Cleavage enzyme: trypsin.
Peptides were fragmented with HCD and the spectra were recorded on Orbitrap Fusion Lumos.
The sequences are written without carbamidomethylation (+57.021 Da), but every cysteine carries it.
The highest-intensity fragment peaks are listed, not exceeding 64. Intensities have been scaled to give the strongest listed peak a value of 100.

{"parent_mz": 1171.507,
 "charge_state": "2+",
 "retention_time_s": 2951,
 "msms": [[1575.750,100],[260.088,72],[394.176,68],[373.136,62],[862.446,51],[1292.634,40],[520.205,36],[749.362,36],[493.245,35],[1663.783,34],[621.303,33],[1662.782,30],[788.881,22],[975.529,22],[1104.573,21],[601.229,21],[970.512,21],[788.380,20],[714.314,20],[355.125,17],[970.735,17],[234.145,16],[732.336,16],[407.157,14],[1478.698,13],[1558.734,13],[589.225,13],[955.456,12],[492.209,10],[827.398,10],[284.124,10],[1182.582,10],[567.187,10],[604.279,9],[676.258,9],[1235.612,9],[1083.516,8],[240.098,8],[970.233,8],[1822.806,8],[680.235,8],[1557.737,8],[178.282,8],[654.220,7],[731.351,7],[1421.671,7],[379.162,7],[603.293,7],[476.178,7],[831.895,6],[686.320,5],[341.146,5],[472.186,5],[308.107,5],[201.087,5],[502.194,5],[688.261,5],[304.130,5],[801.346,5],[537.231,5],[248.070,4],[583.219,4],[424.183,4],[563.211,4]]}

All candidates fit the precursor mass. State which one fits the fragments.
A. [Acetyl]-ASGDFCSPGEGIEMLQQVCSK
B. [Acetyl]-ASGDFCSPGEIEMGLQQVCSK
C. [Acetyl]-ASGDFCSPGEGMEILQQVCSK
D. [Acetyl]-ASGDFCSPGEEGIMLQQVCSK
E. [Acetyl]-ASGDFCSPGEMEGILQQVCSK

(C)
Matched b and y ions by option: 19 for A, 18 for B, 21 for C, 18 for D and 19 for E.

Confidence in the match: 0.99
Ions assigned: 1575.750 [y14] | 260.088 [int SGD] | 394.176 [y3] | 373.136 [b4] | 862.446 [y7] | 1292.634 [y11] | 520.205 [b5] | 749.362 [y6] | 493.245 [y4] | 1663.783 [y15 isotope] | 621.303 [y5] | 1662.782 [y15] | 788.881 [y14(2+) isotope] | 975.529 [y8] | 1104.573 [y9] | 601.229 [int PGEGME] | 788.380 [y14(2+)] | 355.125 [b4-18] | 234.145 [y2] | 732.336 [y6-17] | 407.157 [int SGDF] | 1478.698 [y13] | 1558.734 [y14-17] | 492.209 [a5] | 284.124 [int PGE] | 604.279 [y5-17] | 1235.612 [y10] | 240.098 [b3-18] | 1822.806 [y16] | 680.235 [b6] | 1557.737 [y14-18] | 731.351 [y6-18] | 1421.671 [y12] | 603.293 [y5-18] | 831.895 [y15(2+)] | 341.146 [int PGEG] | 472.186 [int PGEGM] | 308.107 [int FC] | 201.087 [b2] | 502.194 [b5-18] | 248.070 [int CS]